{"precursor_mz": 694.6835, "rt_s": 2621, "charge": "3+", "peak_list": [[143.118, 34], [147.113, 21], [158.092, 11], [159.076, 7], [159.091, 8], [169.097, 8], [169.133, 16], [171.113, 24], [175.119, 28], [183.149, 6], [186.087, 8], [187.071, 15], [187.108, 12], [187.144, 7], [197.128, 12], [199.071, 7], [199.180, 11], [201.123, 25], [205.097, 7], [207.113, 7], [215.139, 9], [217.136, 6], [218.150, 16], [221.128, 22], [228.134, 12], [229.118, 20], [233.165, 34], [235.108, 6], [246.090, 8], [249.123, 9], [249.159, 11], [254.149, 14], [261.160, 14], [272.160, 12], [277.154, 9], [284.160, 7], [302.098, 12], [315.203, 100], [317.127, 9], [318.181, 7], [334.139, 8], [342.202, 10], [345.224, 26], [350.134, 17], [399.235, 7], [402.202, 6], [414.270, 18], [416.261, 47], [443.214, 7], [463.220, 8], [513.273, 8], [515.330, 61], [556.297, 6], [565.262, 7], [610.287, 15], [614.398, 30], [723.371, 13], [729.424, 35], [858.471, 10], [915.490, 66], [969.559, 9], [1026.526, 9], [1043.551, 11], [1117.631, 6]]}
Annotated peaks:
175.119 → y1 +R
345.224 → y3 +GI
416.261 → y4 +A
515.330 → y5 +V
614.398 → y6 +V
729.424 → y7 +D
858.471 → y8 +E
915.490 → y9 +G
1043.551 → y10 +Q
261.160 → b2 +LF
318.181 → b3 +G
610.287 → b5 +EY
723.371 → b6 +L
158.092 → y1-NH3
399.235 → y4-NH3
1026.526 → y10-NH3
513.273 → y10-H2O++
233.165 → a2
143.118 → int. VA-CO
159.076 → int. GE-CO
171.113 → int. VA
186.087 → int. NA
187.071 → int. GE
205.097 → int. FG
228.134 → int. VAG
246.090 → int. MN
249.159 → int. YL-CO
277.154 → int. YL
302.098 → int. GED
317.127 → int. MNA
334.139 → int. FGE
350.134 → int. GEY
443.214 → int. EDVV
463.220 → int. GEYL
Suggested sequence: LFGEYLMNAQGEDVVAGIR (prob. 99%)
Mods: none | Chemical formula: C92H144N24O29S | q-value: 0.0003 | Precursor neutral mass: 2081.029 Da | Order taken from the database: L1-F2, E4-Y5, M7-A9, G17-I18

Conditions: The digest was prepared with trypsin. Instrument used: Q Exactive. Fragmentation used: HCD.